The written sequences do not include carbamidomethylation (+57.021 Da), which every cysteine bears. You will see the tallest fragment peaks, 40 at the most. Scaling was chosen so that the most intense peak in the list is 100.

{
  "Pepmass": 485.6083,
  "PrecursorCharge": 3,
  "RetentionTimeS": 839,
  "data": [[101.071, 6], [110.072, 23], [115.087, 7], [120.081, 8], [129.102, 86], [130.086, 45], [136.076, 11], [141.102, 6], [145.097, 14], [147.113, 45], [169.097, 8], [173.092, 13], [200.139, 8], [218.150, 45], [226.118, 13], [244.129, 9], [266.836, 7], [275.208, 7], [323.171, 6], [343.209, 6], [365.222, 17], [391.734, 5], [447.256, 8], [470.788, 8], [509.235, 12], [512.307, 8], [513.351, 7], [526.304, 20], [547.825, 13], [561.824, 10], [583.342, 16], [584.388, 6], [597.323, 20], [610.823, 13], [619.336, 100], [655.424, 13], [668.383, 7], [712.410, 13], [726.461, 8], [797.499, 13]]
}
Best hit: RTLRTTPPQADAK, probability 90%
PTMs: none; Formula: C61H107N21O20; Mass error: +2.0 ppm; Intensity explained: 63%; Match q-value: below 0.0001; Source protein: Acyl-CoA dehydrogenase family member 11 (Acad11, Q80XL6); Order not shown by the fragments: R1-T6, P7-Q9
Fragment assignments: 147.11 = y1; 218.15 = y2; 365.22 = b6 2+; 526.30 = b9 2+; 561.82 = b10 2+; 619.34 = b11 2+; 129.10 = y1-H2O; 130.09 = y1-NH3; 200.14 = y2-H2O; 712.41 = b6-NH3; 610.82 = b11-NH3 2+; 226.12 = PQ internal; 323.17 = PPQ internal; 509.24 = PPQAD internal; 101.07 = immonium Q

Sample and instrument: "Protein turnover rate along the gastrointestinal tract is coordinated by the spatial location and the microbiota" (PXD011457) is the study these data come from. The specimen is from Mus musculus. Sample conditions: fraction: SAX fraction pH 11. Enzymatic digestion was performed using trypsin. Fragment ions were generated by HCD.